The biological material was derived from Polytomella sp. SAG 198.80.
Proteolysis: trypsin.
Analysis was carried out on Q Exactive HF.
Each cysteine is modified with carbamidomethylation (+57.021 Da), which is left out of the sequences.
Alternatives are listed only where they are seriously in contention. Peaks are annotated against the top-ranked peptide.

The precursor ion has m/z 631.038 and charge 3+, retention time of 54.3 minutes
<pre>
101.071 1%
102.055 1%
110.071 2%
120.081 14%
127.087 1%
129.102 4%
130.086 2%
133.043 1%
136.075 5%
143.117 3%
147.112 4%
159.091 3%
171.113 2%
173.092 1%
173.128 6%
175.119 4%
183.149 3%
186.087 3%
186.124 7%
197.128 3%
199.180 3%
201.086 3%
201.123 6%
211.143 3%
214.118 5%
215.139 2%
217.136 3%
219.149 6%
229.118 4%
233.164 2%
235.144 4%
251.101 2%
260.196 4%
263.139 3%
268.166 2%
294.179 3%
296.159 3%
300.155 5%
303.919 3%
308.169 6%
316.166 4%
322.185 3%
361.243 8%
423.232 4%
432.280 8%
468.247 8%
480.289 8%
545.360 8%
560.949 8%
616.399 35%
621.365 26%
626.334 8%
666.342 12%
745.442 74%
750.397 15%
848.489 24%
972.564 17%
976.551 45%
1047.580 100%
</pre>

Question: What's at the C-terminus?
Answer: K = lysine.

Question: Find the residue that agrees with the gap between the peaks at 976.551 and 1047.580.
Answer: The match is alanine (A): gap 71.029, residue mass 71.037.

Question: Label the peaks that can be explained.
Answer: 102.055 -> immonium E, 110.071 -> immonium H, 129.102 -> y1-H2O, 130.086 -> y1-NH3, 143.117 -> IG-CO internal, 147.112 -> y1, 171.113 -> IG internal, 173.092 -> AT internal, 173.128 -> a2, 186.087 -> GGA internal, 197.128 -> TI-H2O internal, 201.086 -> EA internal, 201.123 -> b2, 215.139 -> TI internal, 229.118 -> VE internal, 260.196 -> y2, 300.155 -> AVE internal, 308.169 -> IGH internal, 361.243 -> y3, 432.280 -> y4, 545.360 -> y5, 616.399 -> y6, 621.365 -> b6, 745.442 -> y7, 848.489 -> b9, 972.564 -> y10, 976.551 -> b11, 1047.580 -> b12

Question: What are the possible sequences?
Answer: SLIGHLLGGAGAVEAIATIK, probability 99%

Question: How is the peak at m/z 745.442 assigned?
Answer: m/z 745.442 is due to y7, that is, the last 7 residues (EAIATIK), charge 1+.